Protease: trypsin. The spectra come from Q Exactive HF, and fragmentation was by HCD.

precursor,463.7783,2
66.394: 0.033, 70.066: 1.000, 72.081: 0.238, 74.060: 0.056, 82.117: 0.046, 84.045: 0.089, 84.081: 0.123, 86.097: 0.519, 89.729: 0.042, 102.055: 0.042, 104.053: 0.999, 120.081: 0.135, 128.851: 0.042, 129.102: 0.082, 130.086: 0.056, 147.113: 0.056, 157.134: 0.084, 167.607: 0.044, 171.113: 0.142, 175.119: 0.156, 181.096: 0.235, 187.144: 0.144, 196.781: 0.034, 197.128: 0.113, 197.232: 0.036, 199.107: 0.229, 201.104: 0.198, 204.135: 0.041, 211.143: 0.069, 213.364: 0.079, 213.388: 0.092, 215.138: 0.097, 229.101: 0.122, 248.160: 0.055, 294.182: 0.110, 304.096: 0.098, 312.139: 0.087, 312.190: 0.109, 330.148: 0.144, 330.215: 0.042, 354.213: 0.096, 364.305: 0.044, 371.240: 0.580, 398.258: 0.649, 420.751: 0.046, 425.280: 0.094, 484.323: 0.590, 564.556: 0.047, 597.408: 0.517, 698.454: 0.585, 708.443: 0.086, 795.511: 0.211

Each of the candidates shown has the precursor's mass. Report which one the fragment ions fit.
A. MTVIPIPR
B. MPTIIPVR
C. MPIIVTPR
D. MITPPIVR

Candidate B, MPTIIPVR.

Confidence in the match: secure
Peak identities:
- 70.07: imm. P
- 72.08: imm. V
- 74.06: imm. T
- 86.10: imm. L/I
- 104.05: imm. M
- 171.11: PT-28 internal
- 175.12: y1
- 181.10: PT-18 internal
- 187.14: TI-28 internal
- 197.13: PV internal
- 199.11: PT internal
- 201.10: a2
- 211.14: IP internal
- 215.14: TI internal
- 229.10: b2
- 294.18: PTI-18 internal
- 312.14: b3-18
- 312.19: PTI internal
- 330.15: b3
- 354.21: y3-17
- 371.24: y3
- 398.26: y7^2+
- 484.32: y4
- 597.41: y5
- 698.45: y6
- 795.51: y7